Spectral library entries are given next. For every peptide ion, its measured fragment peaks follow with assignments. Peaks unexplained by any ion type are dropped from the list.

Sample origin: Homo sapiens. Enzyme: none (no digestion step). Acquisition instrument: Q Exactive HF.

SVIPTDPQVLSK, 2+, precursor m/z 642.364
101.071; I=6 (imm. Q)
129.102; I=29 (y1-H2O)
130.086; I=4 (y1-NH3)
147.113; I=6 (y1)
159.112; I=70 (a2)
171.112; I=14 (PT-CO internal)
181.096; I=2 (PT-H2O internal)
183.149; I=4 (IP-CO internal)
187.107; I=100 (b2)
199.107; I=11 (PT internal)
201.123; I=2 (LS internal)
211.143; I=2 (IP internal)
216.134; I=4 (y2-H2O)
226.118; I=16 (PQ internal)
234.144; I=11 (y2)
296.123; I=7 (PTD-H2O internal)
300.190; I=8 (b3)
314.133; I=15 (PTD internal)
325.186; I=20 (PQV internal)
341.145; I=2 (DPQ internal)
347.228; I=7 (y3)
427.219; I=2 (IPTD internal)
438.270; I=11 (PQVL internal)
440.211; I=5 (DPQV internal)
446.298; I=8 (y4)
492.770; I=35 (y9++)
525.300; I=3 (PQVLS internal)
539.241; I=11 (PTDPQ internal)
638.312; I=16 (PTDPQV internal)
653.392; I=3 (y6-H2O)
671.406; I=65 (y6)
786.432; I=19 (y7)
869.473; I=2 (y8-H2O)
887.479; I=19 (y8)
966.512; I=3 (y9-H2O)
984.532; I=44 (y9)
Confidence: very strong, 99%